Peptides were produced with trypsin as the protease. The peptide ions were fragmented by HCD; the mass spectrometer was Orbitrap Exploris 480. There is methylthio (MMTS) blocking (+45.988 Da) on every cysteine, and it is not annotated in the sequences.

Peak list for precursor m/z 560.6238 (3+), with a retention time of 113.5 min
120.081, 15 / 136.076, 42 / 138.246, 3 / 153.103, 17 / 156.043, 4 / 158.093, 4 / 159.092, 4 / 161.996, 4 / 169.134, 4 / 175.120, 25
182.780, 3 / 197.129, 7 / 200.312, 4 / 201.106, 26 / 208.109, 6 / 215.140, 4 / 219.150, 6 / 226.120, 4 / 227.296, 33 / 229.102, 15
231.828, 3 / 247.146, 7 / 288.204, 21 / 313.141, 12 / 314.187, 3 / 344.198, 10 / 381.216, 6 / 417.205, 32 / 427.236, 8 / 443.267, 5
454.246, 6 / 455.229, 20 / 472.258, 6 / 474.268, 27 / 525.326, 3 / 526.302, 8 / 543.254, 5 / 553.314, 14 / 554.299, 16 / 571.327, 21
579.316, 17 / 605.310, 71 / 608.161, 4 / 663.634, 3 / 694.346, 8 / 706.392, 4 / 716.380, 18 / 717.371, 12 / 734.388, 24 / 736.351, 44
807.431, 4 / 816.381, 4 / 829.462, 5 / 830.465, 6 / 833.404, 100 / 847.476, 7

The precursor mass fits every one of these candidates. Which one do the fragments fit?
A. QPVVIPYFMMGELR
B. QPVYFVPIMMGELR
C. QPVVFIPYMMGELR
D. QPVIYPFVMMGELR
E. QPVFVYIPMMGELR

Option E. Match counts for b and y ions: 6 for A, 7 for B, 7 for C, 6 for D and 12 for E.

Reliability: 99%
Ion assignments:
F immonium 120.081
Y immonium 136.076
y(1)-NH3 158.093
int. PV-CO 169.134
y(1) 175.120
int. PV 197.129
int. PM-CO 201.106
b(2)-H2O 208.109
int. VF-CO 219.150
b(2) 226.120
int. PM 229.102
int. VF 247.146
y(2) 288.204
int. PVF 344.198
y(7)++ 417.205
int. PVFV 443.267
b(4)-H2O 454.246
b(4)-NH3 455.229
b(4) 472.258
y(4) 474.268
b(5)-H2O 553.314
b(5)-NH3 554.299
b(5) 571.327
y(5) 605.310
a(6) 706.392
b(6)-H2O 716.380
b(6) 734.388
y(6) 736.351
y(7)-NH3 816.381
b(7)-H2O 829.462
y(7) 833.404
b(7) 847.476